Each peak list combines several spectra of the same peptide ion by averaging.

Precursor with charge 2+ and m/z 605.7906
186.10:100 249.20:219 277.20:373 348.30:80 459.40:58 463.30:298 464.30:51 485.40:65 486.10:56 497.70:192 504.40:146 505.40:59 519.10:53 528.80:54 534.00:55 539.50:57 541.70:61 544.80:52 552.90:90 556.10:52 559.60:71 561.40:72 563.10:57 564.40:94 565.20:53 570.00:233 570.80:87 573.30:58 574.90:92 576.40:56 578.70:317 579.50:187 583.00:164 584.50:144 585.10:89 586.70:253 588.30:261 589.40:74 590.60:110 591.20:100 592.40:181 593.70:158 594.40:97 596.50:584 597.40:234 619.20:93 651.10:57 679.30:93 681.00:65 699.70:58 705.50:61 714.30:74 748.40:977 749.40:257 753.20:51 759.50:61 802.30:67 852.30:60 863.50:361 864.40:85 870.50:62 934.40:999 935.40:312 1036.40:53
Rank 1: FEADPYEALR (0.99)
Calculated monoisotopic mass: 1209.5666 Da
Stretches of unproven order: F1-E2, P5-E7, A8-L9
Labelled peaks:
934.40 → y8
748.40 → y6
596.50 → parent-H2O^2
277.20 → b2
863.50 → y7
935.40 → y8 13C
463.30 → b4
749.40 → y6 13C
249.20 → a2
864.40 → y7 13C
348.30 → b3
705.50 → b6-H2O
852.30 → b7
1036.40 → b9
464.30 → b4 13C

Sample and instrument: This one is from Schizosaccharomyces pombe. Acquired with CID fragmentation. Fragments were measured at unit resolution, so match them within 0.5 m/z.